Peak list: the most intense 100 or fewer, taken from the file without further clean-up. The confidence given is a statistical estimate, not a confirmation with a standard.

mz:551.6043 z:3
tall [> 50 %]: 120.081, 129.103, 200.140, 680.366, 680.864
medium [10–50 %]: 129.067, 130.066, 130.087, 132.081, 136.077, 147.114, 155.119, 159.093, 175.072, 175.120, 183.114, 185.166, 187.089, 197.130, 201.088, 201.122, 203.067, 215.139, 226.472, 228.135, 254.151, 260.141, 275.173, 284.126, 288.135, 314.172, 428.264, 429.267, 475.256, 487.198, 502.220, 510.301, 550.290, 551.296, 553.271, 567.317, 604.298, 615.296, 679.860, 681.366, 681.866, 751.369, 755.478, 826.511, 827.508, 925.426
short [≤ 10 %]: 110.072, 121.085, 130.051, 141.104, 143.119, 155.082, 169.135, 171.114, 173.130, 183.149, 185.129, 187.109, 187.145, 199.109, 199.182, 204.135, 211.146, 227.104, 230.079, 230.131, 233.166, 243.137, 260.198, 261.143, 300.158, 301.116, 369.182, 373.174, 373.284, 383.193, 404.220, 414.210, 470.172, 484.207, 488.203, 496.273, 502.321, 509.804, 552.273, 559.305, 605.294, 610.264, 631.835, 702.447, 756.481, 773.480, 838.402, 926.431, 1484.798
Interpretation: DSVAEIISSFEAEAGK
Probability correct: 99%
PTMs: none
Elemental formula: C71H113N17O28
Calculated monoisotopic mass: 1651.7941 Da
Error: -1.8 ppm
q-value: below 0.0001
Residues the ladder does not order: D1-S2, V3-A4
Identified fragments: {"120.081": "F immonium", "129.103": "y1-18", "147.114": "y1", "925.426": "y9", "604.298": "y6", "275.173": "y3", "130.087": "y1-17", "175.072": "a2", "475.256": "y5", "284.126": "b3-18", "314.172": "int AEI", "751.369": "y7", "502.220": "b5", "615.296": "b6", "203.067": "b2", "121.085": "F immonium 13C", "204.135": "y2", "838.402": "y8", "373.174": "b4", "484.207": "b5-18", "404.220": "y4", "187.109": "y2-17", "300.158": "int VAE", "926.431": "y9 13C"}

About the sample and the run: The protein sample was treated with trypsin for digestion. Tandem mass spectra were obtained by HCD.